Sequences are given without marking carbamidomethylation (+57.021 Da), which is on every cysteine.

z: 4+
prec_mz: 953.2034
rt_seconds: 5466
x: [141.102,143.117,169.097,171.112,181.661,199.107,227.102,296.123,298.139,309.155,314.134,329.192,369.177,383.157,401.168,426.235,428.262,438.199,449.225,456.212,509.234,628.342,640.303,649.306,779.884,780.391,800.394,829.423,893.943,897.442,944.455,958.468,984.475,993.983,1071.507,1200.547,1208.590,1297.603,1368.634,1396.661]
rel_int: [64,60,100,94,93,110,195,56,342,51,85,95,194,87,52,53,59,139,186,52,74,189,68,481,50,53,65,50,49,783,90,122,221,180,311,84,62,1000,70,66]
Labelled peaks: {"1297.603": "y13", "897.442": "y9", "649.306": "y13^2+", "298.139": "int(EAP)", "1071.507": "y11", "984.475": "y10", "227.102": "int(PE)", "369.177": "int(EAPA)", "628.342": "y6", "449.225": "y9^2+", "993.983": "b20^2+", "958.468": "b19^2+", "199.107": "int(PE-CO)", "169.097": "int(AP)", "329.192": "y3", "171.112": "b2", "314.134": "int(PES)", "1200.547": "y12", "1368.634": "y14", "640.303": "y13-H2O^2+", "800.394": "y8", "141.102": "int(AP-CO)", "143.117": "a2", "428.262": "y4", "296.123": "int(PES-H2O)", "426.235": "b5-H2O", "780.391": "b16^2+ iso1", "401.168": "int(PESS)", "456.212": "int(PAEAS)", "829.423": "b17^2+", "779.884": "b16^2+", "893.943": "b18^2+"}
Peptide call: VAVSSFGMSGTNVHAIVEEAPAEASAPESSPGDAEVGPR
P(correct): 90%
Elemental formula: C161H253N45O60S; Calculated mass: 3808.7850 Da; Error: -0.1 ppm; Share of listed intensity explained: 89%; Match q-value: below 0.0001; Protein: Probable multifunctional mycocerosic acid synthase membrane-associated Mas (mas, I6Y231); Protein positions: 410-448; Order not fixed by the main ion series: V1-A2, V3-I16, P21-S25, G32-D33, A34-E35, G37-R39

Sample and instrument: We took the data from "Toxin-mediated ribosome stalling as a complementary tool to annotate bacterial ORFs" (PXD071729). The sample analysed here came from Mycobacterium tuberculosis H37Rv. Enzymatic digestion was performed using trypsin. Instrument for these spectra: Orbitrap Eclipse.